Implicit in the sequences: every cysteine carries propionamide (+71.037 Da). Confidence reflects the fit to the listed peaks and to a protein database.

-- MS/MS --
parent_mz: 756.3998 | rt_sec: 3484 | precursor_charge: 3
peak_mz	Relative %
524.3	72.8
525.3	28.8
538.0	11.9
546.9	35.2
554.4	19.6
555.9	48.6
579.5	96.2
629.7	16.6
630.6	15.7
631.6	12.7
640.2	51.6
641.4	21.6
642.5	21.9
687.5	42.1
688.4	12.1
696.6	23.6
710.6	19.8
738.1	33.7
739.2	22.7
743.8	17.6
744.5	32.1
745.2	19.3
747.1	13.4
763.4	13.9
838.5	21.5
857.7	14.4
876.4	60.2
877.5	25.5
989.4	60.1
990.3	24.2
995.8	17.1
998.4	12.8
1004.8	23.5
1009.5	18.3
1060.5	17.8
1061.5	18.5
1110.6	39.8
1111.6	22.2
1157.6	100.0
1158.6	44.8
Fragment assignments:
763.4  y7
876.4  y8 +I
1060.5  y10 +AI
1157.6  y11 +P
579.5  y11++
857.7  y18++
998.4  y21++ +PAI
554.4  b6
710.6  b8 +GV
838.5  b10 +GA
1009.5  b12 +GN
1110.6  b13 +T
555.9  b13++
640.2  b15++ +PA
696.6  b16++ +I
1004.8  b22++
546.9  b13-H2O++
1111.6  b13 isotope
1158.6  y11 isotope
Sequences that fit:
  SGKPAIGVGAGNTPAIIDDSADIK, probability 99%
PTMs: none
Elemental formula: C97H163N27O35
Monoisotopic mass: 2266.1805 Da
Precursor error: -1.3 ppm
Share of listed intensity explained: 56%
Bond coverage: 11 of 23
Source protein: Aldehyde-alcohol dehydrogenase (adhE1, Q184F6)
Residues: 208-231
Protein's organism: Clostridioides difficile
Observed mass: 2266.178 Da
Order not shown by the fragments: S1-K3, P4-I6, G7-V8, G9-A10, G11-N12, D18-D22, I23-K24

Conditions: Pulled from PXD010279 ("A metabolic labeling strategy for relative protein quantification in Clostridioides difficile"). Species: Clostridioides difficile 630. Recorded for this sample: strain: 630Δerm; material: cells; extract: cytosolic protein fraction; medium: brain heart infusion (BHI) complex medium; time: late exponential phase; internal standard: 15N-labelled cells grown on 15N-CDCM. The enzyme used for digestion was trypsin. These are CID spectra acquired on LTQ Orbitrap Velos. Fragment tolerance: 0.5 m/z.